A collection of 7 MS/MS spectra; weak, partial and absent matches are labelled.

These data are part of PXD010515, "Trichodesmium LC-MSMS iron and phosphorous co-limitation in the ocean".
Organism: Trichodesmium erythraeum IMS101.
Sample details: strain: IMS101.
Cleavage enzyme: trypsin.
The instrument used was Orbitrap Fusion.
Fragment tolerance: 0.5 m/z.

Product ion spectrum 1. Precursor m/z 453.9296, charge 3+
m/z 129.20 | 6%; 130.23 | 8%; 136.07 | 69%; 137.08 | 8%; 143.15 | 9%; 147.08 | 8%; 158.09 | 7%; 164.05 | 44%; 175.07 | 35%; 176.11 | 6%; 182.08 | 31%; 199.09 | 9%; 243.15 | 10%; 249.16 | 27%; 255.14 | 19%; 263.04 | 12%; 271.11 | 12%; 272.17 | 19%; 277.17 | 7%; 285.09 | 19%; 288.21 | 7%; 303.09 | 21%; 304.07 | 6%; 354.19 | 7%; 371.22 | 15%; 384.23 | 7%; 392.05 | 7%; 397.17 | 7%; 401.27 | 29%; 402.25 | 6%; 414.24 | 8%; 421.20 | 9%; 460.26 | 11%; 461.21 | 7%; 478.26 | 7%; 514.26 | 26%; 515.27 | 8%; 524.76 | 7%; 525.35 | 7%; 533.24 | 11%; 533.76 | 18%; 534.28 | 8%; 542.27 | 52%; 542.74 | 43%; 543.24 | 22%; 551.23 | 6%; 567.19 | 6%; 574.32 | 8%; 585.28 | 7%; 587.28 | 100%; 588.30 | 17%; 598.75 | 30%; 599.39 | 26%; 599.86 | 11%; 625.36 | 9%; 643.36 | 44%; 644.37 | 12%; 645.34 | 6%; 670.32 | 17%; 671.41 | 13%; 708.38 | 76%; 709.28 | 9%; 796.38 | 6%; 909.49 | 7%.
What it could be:
#1 YLQERPITALR | secure
PTMs: none
Molecular formula: C61H102N18O17
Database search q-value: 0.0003
Ions assigned:
136.07,immonium Y
158.09,y1-NH3
175.07,y1
249.16,a2
271.11,y2-NH3
277.17,b2
288.21,y2
460.26,y4
478.26,y8²⁺
542.27,y9²⁺
598.75,y10²⁺
670.32,y6

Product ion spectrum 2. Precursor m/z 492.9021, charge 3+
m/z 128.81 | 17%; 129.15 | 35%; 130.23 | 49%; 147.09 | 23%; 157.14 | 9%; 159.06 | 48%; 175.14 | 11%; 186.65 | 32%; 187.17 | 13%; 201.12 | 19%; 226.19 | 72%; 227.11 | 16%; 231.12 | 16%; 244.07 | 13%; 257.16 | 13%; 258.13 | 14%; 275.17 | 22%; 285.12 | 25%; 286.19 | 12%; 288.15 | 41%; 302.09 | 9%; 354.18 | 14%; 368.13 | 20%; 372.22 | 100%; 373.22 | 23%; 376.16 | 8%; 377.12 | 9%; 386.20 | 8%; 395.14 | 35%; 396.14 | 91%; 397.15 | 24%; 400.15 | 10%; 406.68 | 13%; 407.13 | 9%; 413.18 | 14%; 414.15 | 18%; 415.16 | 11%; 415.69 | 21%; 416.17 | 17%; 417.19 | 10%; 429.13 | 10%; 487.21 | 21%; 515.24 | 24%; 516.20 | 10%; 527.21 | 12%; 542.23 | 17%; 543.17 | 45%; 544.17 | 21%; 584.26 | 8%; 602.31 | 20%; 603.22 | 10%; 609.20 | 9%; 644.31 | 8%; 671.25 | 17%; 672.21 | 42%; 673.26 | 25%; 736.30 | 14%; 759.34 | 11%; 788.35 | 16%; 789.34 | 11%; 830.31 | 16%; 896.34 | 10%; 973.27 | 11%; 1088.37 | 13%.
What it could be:
#1 QFHFEWDDPKK | secure
PTMs: none
Molecular formula: C70H93N17O19
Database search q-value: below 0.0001
Ions assigned:
129.15,y1-H2O
147.09,y1
159.06,immonium W
186.65,y3²⁺
244.07,y4²⁺
257.16,y2-H2O
258.13,b2-H2O or y2-NH3
275.17,y2
302.09,y5²⁺
354.18,y3-H2O
372.22,y3
373.22,y3+i
395.14,y6²⁺ or b3-H2O
396.14,b3-NH3
397.15,b3-NH3+i
413.18,b3
429.13,b6-H2O²⁺
487.21,y4
542.23,b4-H2O
543.17,b4-NH3
544.17,b4-NH3+i
602.31,y5
603.22,y5+i
671.25,b5-H2O
788.35,y6

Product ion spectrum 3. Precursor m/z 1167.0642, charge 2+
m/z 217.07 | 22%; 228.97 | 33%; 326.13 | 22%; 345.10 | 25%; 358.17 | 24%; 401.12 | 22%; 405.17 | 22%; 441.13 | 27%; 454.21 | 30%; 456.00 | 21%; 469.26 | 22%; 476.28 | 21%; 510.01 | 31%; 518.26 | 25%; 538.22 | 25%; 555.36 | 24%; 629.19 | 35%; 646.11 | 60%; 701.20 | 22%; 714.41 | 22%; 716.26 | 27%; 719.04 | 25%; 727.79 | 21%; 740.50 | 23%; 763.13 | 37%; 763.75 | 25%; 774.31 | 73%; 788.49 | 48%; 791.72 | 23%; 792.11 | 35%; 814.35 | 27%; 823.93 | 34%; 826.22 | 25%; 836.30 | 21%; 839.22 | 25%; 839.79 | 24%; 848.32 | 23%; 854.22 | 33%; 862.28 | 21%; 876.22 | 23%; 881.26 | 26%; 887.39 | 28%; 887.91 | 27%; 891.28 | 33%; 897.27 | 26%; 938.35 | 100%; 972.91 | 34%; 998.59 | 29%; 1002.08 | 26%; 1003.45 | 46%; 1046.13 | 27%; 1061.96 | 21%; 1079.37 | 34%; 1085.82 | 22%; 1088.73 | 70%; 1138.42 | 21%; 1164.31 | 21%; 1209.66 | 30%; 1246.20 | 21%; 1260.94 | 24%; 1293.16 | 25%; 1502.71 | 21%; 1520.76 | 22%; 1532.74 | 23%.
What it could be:
#1 DEISQQLTSTQSQLQQNQEK | probable
PTMs: none
Molecular formula: C94H157N29O40
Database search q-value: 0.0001
Ions assigned:
217.07,a2
358.17,b3
518.26,y4
629.19,y5-NH3
646.11,y5
701.20,b6
774.31,y6
814.35,b7
887.39,y7

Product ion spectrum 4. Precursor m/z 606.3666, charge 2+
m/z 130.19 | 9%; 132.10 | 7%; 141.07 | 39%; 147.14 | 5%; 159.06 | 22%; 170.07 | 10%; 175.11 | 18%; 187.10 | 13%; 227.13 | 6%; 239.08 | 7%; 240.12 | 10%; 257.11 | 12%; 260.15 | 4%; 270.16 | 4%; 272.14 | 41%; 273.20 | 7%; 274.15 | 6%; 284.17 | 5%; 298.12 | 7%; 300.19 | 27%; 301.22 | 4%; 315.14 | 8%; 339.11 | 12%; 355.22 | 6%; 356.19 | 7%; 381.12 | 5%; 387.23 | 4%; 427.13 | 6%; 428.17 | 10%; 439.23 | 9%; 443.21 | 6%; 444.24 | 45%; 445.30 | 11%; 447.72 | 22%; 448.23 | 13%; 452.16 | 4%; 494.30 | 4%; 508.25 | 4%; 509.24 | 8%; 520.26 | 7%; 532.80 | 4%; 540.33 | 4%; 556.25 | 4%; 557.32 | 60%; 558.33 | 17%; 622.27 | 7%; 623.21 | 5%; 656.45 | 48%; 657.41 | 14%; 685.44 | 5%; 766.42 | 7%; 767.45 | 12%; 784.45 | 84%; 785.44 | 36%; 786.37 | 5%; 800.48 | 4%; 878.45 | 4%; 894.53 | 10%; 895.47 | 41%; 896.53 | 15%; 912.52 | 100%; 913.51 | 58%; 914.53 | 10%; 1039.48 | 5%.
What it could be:
#1 LWQQVLGLVR | secure
PTMs: none
Molecular formula: C57H94N16O13
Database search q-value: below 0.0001
Ions assigned:
159.06,immonium W
175.11,y1
257.11,y2-NH3
272.14,a2
274.15,y2
300.19,b2
387.23,y3
427.13,y4-NH3
428.17,b3
444.24,y4
445.30,y4+i
540.33,y5-NH3
556.25,b4
557.32,y5
558.33,y5+i
656.45,y6
657.41,y6+i
766.42,y7-H2O
767.45,y7-NH3
784.45,y7
785.44,y7+i
894.53,y8-H2O
895.47,y8-NH3
896.53,y8-NH3+i
912.52,y8
913.51,y8+i

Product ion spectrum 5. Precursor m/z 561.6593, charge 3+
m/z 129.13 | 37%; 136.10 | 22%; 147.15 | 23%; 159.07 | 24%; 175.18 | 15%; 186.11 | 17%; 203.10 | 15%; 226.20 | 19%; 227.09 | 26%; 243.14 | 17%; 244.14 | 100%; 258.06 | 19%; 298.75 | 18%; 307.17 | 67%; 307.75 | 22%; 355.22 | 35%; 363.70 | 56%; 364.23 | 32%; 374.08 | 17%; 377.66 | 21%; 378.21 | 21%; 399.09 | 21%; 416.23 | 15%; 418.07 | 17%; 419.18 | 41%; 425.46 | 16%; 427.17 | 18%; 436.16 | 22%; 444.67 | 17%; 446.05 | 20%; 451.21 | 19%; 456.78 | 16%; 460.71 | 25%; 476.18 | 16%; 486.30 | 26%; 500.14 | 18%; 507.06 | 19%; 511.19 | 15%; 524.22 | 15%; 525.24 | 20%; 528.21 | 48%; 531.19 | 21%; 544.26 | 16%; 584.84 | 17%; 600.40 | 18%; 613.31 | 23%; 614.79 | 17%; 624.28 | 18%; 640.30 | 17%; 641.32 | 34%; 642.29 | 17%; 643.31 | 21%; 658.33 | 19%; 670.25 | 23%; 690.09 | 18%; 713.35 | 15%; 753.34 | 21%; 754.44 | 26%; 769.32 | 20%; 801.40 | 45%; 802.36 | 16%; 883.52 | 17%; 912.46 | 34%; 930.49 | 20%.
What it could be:
#1 KRNEILQMALLEPK | secure
PTMs: none
Molecular formula: C74H131N21O21S
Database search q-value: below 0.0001
Ions assigned:
129.13,y1-H2O
147.15,y1
227.09,y2-NH3
244.14,y2
377.66,b6²⁺
486.30,y4
511.19,b4-NH3
528.21,b4
613.31,a5
624.28,b5-NH3
641.32,b5
642.29,b5+i
643.31,y11²⁺
670.25,y6
754.44,b6
801.40,y7
802.36,y7+i

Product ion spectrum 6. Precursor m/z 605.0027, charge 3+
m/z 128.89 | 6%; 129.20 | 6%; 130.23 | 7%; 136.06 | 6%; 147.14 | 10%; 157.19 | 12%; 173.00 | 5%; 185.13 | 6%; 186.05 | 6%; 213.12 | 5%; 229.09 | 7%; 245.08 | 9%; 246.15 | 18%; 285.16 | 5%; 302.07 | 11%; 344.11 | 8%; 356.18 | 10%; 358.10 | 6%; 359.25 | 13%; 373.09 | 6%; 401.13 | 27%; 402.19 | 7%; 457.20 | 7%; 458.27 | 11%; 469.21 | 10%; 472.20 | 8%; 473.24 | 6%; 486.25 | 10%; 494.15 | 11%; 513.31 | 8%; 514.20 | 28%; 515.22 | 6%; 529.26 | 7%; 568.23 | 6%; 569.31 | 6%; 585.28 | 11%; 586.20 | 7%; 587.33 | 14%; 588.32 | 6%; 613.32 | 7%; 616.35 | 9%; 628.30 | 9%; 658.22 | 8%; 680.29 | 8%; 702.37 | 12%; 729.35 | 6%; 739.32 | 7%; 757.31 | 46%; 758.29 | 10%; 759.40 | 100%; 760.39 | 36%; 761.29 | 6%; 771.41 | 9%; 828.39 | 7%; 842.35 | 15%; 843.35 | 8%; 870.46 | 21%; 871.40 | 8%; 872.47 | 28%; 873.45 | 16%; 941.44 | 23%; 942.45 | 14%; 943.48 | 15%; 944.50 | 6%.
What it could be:
#1 VGKVEDELAIGDEVIVK | secure
PTMs: none
Molecular formula: C80H137N19O28
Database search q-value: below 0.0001
Ions assigned:
147.14,y1
157.19,b2
229.09,y2-NH3
246.15,y2
285.16,b3
359.25,y3
458.27,y4
472.20,y9²⁺
513.31,b5
587.33,y5
588.32,y5+i
628.30,b6
702.37,y6
729.35,a7
739.32,b7-H2O
757.31,b7
758.29,b7+i
759.40,y7
760.39,y7+i
870.46,b8
871.40,b8+i
872.47,y8
873.45,y8+i
941.44,b9
942.45,b9+i
943.48,y9
944.50,y9+i

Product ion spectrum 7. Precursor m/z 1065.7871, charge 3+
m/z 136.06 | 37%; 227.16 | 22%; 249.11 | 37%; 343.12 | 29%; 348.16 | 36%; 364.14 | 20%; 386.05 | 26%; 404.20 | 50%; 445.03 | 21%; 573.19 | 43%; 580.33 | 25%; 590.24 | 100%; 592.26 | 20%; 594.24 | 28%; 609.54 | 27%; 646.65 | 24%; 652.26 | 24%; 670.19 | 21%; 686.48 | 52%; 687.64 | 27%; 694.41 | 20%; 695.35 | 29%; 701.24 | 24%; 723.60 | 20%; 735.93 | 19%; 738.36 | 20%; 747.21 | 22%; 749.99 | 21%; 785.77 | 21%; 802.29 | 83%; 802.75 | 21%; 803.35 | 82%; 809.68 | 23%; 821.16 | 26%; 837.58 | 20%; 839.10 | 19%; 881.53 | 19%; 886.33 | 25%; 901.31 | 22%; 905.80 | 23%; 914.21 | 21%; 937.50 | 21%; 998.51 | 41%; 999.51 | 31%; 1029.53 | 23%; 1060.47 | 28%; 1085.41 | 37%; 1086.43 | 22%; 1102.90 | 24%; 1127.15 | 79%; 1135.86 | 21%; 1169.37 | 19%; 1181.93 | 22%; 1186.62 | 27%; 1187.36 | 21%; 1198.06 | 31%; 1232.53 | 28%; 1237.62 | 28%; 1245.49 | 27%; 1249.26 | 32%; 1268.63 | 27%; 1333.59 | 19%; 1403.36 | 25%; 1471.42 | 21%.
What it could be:
#1 IYAEMVGYGMTC(cam)DAYHM(ox)TSPVPDGEGATR | uncertain
#2 IYAEM(ox)VGYGMTC(cam)DAYHMTSPVPDGEGATR | outside chance
Positional isomers that this scan does not fully resolve.
Ions assigned for the leading candidate:
136.06,immonium Y
249.11,a2
348.16,b3
404.20,y4
573.19,y6-NH3
590.24,y6
694.41,y19³⁺
735.93,y14²⁺
802.29,y8
998.51,y10
999.51,y10+i
1085.41,y11
1086.43,y11+i
1186.62,y12
1245.49,y23²⁺
1333.59,y13